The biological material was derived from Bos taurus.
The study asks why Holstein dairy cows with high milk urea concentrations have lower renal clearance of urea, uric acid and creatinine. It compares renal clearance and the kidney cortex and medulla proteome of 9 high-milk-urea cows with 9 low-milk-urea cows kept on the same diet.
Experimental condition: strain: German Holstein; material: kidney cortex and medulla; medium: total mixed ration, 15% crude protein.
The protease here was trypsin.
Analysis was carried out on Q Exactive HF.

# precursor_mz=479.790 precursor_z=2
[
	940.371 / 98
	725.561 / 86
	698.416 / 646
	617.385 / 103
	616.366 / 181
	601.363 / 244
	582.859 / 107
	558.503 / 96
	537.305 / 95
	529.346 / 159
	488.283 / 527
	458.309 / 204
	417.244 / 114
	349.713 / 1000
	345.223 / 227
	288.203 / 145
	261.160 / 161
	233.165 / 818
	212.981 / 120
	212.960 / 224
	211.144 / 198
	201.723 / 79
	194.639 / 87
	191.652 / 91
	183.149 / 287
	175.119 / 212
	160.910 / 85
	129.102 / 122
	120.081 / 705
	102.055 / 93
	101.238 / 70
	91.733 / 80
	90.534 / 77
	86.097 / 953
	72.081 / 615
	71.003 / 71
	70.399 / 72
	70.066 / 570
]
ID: FIPLAELR
Confidence: very high, 99%
Close rivals: none
Mods: none | Molecular formula: C46H75N11O11 | Monoisotopic mass: 957.5648 Da | Explained intensity: 68% | Backbone bonds with an ion: 6 of 7 | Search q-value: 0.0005 | Source protein: Thymocyte nuclear protein 1 (THYN1, A0AAA9TG00) | Taxon: Bos taurus | Measured neutral mass: 957.565 Da
Fragment matches: imm. P (70.066) | imm. L/I (86.097) | imm. E (102.055) | imm. F (120.081) | y1 (175.119) | IP-CO internal (183.149) | IP internal (211.144) | a2 (233.165) | b2 (261.160) | y2 (288.203) | y6(2+) (349.713) | y3 (417.244) | y4 (488.283) | y5 (601.363) | y6 (698.416)